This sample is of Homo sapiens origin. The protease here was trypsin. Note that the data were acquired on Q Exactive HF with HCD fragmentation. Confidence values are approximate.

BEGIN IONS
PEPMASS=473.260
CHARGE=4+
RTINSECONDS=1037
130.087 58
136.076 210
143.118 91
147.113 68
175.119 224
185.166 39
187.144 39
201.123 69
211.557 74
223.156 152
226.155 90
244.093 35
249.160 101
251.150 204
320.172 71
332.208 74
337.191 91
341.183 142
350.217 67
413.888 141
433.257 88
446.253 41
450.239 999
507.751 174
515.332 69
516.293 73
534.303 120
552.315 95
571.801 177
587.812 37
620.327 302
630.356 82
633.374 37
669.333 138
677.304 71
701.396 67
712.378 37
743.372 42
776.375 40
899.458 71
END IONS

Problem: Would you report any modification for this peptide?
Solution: Modifications to report: none.

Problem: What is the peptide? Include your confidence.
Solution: HLVTTVPKDPEAAEARR (99%)

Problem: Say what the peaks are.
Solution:
y8(2+) 450.239
y11(2+) 620.327
y1 175.119
b2 251.150
y10(2+) 571.801
y9(2+) 507.751
a2 223.156
int. PKD 341.183
y11(3+) 413.888
b5-H2O 534.303
b5 552.315
y6(2+) 337.191
int. PK 226.155
b4-H2O 433.257
b3-H2O 332.208
int. VT 201.123
b3 350.217
b6-H2O 633.374

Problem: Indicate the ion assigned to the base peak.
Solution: m/z 450.239: y8(2+), the last 8 residues (PEAAEARR), charge 2+.

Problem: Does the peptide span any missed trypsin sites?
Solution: The count is 2, after K8 and R16.

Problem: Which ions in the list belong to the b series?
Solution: b2, b3 and b5.

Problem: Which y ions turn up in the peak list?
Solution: y1, y6, y8, y9, y10 and y11.